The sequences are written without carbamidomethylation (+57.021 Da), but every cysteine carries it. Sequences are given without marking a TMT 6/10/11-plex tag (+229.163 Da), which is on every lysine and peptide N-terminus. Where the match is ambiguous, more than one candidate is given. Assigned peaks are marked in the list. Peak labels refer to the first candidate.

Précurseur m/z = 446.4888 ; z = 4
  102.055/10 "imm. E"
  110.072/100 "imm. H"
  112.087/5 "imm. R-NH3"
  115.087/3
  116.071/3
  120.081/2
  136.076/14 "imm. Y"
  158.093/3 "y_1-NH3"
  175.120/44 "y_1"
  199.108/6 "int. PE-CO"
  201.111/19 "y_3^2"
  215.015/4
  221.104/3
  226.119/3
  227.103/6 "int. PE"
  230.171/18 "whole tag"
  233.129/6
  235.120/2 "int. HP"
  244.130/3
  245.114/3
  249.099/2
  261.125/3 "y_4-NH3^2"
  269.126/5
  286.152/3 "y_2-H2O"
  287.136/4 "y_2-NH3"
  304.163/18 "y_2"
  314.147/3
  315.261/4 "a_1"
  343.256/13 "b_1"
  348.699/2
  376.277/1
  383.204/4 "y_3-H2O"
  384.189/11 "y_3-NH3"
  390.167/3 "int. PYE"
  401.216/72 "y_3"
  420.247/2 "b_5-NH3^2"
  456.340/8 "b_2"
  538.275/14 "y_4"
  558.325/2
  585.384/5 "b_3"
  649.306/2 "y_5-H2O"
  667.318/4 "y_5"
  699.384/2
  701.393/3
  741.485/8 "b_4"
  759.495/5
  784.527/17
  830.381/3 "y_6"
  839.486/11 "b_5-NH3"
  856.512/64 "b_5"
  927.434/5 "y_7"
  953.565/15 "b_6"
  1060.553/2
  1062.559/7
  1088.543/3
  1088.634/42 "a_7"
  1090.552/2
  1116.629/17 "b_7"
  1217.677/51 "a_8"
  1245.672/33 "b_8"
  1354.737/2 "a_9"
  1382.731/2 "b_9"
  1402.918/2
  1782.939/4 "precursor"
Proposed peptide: LIERDPYEHPER, confident, 99%
Calculated mass: 1781.9263 Da
Error: -0.1 ppm
Matched intensity: 88%
Backbone bonds with an ion: 11 of 11
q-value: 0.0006
Protein's organism: Homo sapiens
Order not fixed by the main ion series: none

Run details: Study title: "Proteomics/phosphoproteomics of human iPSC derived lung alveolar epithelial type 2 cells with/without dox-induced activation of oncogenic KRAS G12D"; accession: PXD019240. Sample origin: Homo sapiens. Experimental condition: strain: iPSC line with NKX2-1 GFP and SFTPC tdTomato reporters; material: iPSC-derived alveolar epithelial type 2 cells; genotype: doxycycline-inducible KRAS G12D in AAVS1; extract: whole proteome; tmt mix: doxycycline vs vehicle. Digestion was done with trypsin. The instrument used was Q Exactive HF-X. The software merged each recognised isotope cluster into one peak at charge 1.